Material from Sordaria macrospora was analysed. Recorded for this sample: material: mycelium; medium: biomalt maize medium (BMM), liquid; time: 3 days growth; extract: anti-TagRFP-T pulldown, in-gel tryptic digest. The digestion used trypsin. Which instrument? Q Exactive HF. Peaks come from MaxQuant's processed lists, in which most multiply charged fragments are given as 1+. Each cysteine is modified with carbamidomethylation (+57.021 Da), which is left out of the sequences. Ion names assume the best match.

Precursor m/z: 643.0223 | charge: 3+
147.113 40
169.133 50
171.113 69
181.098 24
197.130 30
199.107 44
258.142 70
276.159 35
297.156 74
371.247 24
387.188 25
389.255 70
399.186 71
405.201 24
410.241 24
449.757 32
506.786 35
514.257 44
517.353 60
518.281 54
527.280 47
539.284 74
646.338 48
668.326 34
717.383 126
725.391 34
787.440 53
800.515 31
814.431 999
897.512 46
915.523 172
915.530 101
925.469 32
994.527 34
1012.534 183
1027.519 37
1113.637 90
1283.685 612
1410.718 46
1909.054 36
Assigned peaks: y1 147.113, y2 276.159, y3 405.201, y4 518.281, y5 646.338, y6 717.383, y7 814.431, y9 1012.534, y13 1410.718, b3 389.255, b4 517.353, b7 800.515, b8 915.530, b9 2+ 506.786, b10 1113.637, y2-H2O 258.142, y3-H2O 387.188, y9-H2O 994.527, b3-H2O 371.247, b8-H2O 897.512, b8-NH3 2+ 449.757, internal-PV-CO 169.133, internal-PT-CO 171.113, internal-PT-H2O 181.098, internal-PV 197.130, internal-PT 199.107, internal-PAQ 297.156, internal-PVSD 399.186, internal-PAQL 410.241, internal-PAQLE 539.284, internal-PAQLEE 668.326
Call: KFIKPVSDPTPAQLEEK
Match confidence: firm, 99%
Molecular formula: C88H143N21O27 | Calculated monoisotopic mass: 1926.0462 Da | Explained intensity: 71% | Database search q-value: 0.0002 | Source protein: Chitin synthase (SMACR_07828, A0A8S8ZTH5) | Position in protein: 787-803 | Species: Sordaria macrospora